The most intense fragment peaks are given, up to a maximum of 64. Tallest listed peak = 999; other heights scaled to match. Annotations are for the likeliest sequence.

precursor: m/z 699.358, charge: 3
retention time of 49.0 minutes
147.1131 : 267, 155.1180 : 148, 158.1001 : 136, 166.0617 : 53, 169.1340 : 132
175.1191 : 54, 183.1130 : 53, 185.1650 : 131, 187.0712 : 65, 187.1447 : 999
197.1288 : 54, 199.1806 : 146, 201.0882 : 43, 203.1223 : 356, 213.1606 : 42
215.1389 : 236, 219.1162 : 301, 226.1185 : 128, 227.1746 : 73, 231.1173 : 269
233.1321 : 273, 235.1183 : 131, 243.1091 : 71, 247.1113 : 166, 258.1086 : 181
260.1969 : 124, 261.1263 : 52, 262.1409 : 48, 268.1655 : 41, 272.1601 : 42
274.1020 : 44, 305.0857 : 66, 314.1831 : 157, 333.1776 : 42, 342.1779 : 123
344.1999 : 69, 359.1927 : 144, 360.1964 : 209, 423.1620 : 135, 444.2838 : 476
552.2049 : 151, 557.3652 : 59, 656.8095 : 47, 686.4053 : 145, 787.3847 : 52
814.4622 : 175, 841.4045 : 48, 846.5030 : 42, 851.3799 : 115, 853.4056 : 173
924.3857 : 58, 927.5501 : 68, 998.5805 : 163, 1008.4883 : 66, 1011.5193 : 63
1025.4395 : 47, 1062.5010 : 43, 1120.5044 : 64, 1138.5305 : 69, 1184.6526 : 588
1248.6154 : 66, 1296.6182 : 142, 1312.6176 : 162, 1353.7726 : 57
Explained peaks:
a2	203.1223
b2	231.1173
y1	147.1131
y11	1312.6176
b3	344.1999
y2	262.1409
y11(2+)	656.8095
y3	333.1776
Interpretation: MVLVGAGGVPHEQLVEM(ox)ADK, probability 75%; M(ox)VLVGAGGVPHEQLVEMADK, probability 15%
Species: Sordaria macrospora

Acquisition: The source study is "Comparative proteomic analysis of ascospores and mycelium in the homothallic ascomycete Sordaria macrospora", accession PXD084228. The biological source of the sample is Sordaria macrospora. Sample details: genotype: wild type; medium: SWG medium. Protein digestion was performed with trypsin. MS2 spectra: HCD, acquired on Q Exactive HF.